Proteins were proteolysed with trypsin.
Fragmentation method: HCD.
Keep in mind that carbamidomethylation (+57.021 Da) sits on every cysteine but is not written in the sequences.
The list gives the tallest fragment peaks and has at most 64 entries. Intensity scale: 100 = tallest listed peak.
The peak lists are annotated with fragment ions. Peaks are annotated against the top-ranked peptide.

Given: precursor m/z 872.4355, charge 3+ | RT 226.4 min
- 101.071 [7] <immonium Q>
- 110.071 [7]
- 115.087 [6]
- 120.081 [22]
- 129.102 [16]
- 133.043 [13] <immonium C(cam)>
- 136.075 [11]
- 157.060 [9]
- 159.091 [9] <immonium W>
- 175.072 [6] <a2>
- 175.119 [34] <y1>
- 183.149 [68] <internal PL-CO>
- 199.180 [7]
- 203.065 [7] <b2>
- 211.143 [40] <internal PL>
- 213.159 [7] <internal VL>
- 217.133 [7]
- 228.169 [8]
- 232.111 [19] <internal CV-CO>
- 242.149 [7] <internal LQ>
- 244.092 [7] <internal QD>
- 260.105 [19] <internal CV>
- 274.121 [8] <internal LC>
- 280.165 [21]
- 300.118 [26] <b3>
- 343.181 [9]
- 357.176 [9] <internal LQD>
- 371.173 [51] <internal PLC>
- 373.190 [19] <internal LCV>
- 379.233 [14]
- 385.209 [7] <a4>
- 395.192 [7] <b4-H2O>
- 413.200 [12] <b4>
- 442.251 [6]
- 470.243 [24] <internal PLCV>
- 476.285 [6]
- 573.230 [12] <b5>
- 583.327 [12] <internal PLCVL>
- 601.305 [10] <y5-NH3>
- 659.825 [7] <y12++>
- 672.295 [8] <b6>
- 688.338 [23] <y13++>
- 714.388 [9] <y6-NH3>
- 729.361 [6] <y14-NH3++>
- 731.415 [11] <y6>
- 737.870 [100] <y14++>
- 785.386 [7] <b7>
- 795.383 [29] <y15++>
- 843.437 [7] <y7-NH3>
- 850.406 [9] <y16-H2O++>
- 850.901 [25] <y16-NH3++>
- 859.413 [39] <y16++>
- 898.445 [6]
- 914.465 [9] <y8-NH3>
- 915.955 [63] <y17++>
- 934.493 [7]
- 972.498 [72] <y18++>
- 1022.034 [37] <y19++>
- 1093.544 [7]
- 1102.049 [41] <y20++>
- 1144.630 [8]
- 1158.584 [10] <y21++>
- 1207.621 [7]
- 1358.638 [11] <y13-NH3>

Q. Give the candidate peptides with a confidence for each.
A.
#1 SDPLCVLLQDVGGGSWAELGRTER - 99%